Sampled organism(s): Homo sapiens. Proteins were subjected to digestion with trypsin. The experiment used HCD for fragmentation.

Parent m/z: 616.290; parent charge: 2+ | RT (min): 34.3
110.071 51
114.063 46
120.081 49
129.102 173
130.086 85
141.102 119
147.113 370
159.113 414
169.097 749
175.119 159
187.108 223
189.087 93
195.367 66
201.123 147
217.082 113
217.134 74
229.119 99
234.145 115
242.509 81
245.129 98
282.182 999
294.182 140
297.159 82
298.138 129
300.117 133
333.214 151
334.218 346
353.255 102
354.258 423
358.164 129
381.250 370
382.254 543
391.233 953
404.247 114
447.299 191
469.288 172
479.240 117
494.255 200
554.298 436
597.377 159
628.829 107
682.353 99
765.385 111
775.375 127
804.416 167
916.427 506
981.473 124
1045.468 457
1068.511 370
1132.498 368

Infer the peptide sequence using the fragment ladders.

In neutral form, the 2+ precursor at m/z 616.290 has a mass of 1230.565 Da.

With water plus a proton (19.018) as the starting point, the y ladder from the C-terminus reads:
y1 147.113: +128.095 = K
y2 294.182: +147.069 = F
y3 391.233: +97.051 = P
y4 554.298: +163.065 = Y
y5 682.353: +128.055 = Q
y7 916.427: +234.074 = maybe M(+15.99) + S; order not shown
y8 1045.468: +129.041 = E
y9 1132.498: +87.030 = S
Step from the last y ion to MH+: 99.07 = V

These singly charged ions give only part of the sequence: VSE<234.074>QYPFK.

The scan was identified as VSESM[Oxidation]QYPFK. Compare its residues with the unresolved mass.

Gap 234.074 -> SM[Oxidation] (234.067)
Whole peptide: calculated 1230.559 Da, measured 1230.565.

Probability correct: 99%
Peaks accounted for: 147.11 [y1], 294.18 [y2], 391.23 [y3], 554.30 [y4], 682.35 [y5], 916.43 [y7], 1045.47 [y8], 1132.50 [y9], 187.11 [b2], 129.10 [y1-H2O], 130.09 [y1-NH3], 981.47 [y8-CH4SO], 169.10 [b2-H2O], 298.14 [b3-H2O], 159.11 [a2], 189.09 [SE-CO internal], 217.08 [SE internal], 217.13 [PF-CO internal], 245.13 [PF internal], 120.08 [F immonium]